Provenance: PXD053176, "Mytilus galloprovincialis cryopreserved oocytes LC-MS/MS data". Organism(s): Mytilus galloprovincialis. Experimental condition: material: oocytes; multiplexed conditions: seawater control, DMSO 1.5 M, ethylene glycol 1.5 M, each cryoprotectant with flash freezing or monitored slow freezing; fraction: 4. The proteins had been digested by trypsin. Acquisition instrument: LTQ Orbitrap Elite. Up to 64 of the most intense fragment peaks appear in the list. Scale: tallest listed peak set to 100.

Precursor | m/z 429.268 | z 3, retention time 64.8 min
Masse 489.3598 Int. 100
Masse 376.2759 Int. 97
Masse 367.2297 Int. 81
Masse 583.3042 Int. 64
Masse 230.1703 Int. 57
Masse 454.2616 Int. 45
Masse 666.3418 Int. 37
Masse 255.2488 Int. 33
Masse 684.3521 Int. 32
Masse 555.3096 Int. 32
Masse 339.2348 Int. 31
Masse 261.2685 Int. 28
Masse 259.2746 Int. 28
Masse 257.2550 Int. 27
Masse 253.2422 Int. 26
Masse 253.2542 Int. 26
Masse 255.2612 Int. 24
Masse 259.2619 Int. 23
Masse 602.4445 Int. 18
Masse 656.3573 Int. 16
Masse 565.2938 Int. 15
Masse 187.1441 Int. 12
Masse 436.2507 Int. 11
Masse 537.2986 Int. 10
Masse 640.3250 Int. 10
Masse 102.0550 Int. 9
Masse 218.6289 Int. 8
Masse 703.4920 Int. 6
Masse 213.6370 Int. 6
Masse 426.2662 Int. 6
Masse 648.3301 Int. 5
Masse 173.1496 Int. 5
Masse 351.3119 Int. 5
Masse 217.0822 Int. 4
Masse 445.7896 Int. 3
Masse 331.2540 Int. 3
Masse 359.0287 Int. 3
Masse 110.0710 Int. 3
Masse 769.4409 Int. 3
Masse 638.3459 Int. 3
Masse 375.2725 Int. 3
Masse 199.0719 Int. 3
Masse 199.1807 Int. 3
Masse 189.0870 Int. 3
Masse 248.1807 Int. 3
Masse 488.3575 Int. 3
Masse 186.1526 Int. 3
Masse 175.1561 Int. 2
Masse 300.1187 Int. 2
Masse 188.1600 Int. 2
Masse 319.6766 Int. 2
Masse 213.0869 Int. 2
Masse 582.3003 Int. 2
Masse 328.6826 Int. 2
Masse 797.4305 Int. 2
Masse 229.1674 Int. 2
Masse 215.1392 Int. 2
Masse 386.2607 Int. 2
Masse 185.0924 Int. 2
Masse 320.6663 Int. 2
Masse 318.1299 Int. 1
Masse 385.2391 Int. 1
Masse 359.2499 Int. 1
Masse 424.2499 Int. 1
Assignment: (tmt)-HSETLLK(tmt)
Estimated probability: 99%
Mods: a TMT 6/10/11-plex tag on the N-terminus and a TMT 6/10/11-plex tag on K7 | Bond coverage: 6 of 6 | Order not fixed by the main ion series: none
Peak identities:
m/z 102.0550: imm. E
m/z 110.0710: imm. H
m/z 187.1441: int TL-28
m/z 189.0870: int SE-28
m/z 199.0719: int SE-18
m/z 215.1392: int TL
m/z 217.0822: int SE
m/z 218.6289: b2-18^2
m/z 230.1703: tag ion
m/z 300.1187: int SET-18
m/z 318.1299: int SET
m/z 339.2348: a1
m/z 359.2499: y1-17
m/z 367.2297: b1
m/z 376.2759: y1
m/z 426.2662: a2
m/z 436.2507: b2-18
m/z 454.2616: b2
m/z 489.3598: y2
m/z 555.3096: a3
m/z 565.2938: b3-18
m/z 583.3042: b3
m/z 602.4445: y3
m/z 656.3573: a4
m/z 666.3418: b4-18
m/z 684.3521: b4
m/z 703.4920: y4
m/z 769.4409: a5
m/z 797.4305: b5